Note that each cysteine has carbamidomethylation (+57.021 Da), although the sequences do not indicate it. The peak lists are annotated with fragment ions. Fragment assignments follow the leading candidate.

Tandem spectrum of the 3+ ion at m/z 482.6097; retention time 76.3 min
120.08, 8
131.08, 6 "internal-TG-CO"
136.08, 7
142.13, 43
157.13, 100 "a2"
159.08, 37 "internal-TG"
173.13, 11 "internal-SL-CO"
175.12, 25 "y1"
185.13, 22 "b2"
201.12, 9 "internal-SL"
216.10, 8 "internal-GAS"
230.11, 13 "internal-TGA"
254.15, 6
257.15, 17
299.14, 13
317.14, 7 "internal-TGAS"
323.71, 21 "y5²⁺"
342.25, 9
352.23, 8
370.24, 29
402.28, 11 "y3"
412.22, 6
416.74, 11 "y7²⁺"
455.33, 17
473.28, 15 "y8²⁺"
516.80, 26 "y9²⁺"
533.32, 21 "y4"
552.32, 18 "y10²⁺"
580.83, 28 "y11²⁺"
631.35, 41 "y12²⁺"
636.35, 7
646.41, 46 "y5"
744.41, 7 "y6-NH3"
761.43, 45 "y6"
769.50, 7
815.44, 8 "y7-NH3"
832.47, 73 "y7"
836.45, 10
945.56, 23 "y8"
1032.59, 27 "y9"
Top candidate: AITGASLADIMAK[Dimethyl]R
Posterior probability: 85%
Elemental formula: C62H112N18O19S; Theoretical neutral mass: 1444.8072 Da; Mass error: +0.1 ppm; Matched intensity: 78%; Cleavages seen: 11 of 13; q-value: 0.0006; Source protein: Large ribosomal subunit protein eL24 (Rpl24, Q8BP67); Residues: 81-94; Taxon: Mus musculus; Order not fixed by the main ion series: A1-I2, A12-K13

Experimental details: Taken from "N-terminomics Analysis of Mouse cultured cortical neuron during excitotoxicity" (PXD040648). The sample originates from Mus musculus. Experimental condition: strain: C57BL/6; material: primary cortical neurons (embryonic, 7 days in vitro); medium: neurobasal medium with B27; extract: N-terminal peptide enrichment (TAILS); fraction: fraction 2. Digest: trypsin. The instrument in this experiment was LTQ Orbitrap; ions were fragmented by HCD.